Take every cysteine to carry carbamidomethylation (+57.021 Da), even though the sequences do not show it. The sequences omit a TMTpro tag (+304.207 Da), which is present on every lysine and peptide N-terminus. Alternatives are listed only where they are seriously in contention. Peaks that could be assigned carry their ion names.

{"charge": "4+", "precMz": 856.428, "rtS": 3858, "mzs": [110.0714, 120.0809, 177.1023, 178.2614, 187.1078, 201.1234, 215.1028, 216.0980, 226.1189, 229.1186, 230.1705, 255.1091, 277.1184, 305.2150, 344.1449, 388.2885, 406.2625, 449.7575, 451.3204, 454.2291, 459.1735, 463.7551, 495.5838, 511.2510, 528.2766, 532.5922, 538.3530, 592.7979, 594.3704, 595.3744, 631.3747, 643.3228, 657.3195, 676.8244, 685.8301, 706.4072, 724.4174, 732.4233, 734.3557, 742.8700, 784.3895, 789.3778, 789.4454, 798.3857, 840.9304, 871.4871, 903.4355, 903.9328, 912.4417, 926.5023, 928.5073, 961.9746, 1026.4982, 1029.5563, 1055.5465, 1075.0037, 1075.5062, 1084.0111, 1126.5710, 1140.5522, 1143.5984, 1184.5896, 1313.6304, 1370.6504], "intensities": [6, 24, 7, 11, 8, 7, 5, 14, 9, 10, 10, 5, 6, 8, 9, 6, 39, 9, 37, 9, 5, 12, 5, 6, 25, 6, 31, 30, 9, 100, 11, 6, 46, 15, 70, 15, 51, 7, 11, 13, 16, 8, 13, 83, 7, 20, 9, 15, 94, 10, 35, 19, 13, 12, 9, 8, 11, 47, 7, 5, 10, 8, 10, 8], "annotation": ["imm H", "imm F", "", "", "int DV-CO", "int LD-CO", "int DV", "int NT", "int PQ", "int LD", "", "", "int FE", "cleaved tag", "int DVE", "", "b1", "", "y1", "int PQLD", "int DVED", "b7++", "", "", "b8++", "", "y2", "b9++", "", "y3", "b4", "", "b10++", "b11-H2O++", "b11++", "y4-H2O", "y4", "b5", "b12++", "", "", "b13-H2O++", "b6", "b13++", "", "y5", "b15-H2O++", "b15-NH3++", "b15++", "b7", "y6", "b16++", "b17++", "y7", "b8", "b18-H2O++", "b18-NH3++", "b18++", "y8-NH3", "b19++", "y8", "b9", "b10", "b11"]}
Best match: TPGATGHEEEGPQLDVEDLNTGFEGSK
Match probability: 99%
Alternatives: none in contention
PTMs: only the fixed ones
Matched intensity: 90%
Observed mass: 3421.683 Da
Residues whose order the peaks leave open: P2-A4, L14-D15

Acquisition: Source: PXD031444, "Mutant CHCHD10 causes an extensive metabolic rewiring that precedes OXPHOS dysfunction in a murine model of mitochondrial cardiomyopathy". Organism(s): Mus musculus. The sample: material: heart. Enzyme: trypsin. Fragmentation by HCD; spectra measured on Orbitrap Fusion Lumos.